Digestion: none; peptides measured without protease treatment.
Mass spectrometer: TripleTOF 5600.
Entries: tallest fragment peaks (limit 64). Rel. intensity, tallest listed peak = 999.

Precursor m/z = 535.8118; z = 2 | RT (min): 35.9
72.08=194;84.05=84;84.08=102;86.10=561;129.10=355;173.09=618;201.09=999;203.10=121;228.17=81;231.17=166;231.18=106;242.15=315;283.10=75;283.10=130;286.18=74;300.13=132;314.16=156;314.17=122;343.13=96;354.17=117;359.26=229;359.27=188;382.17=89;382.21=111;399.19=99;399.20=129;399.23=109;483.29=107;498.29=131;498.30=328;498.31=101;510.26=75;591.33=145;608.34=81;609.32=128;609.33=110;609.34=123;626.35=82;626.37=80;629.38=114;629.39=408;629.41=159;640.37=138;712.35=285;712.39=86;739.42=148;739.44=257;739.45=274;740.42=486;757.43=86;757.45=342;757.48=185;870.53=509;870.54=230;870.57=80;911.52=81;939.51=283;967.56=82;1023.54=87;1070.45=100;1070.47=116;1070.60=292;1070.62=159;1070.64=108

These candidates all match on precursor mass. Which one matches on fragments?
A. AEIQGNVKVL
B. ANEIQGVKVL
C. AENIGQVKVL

It is A, AEIQGNVKVL. How many b and y ions does each candidate match? 9 for A, 4 for B and 6 for C.

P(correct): 0.99
Ions assigned: imm(L/I) 86.10; a2 173.09; b2 201.09; y2 231.17; a3 286.18; internal QGN 300.13; b3 314.17; y3 359.27; internal QGNV 399.20; y6 629.39; b7 712.35; y7-NH3 740.42; y7 757.45; y8 870.54; a9 911.52; b9 939.51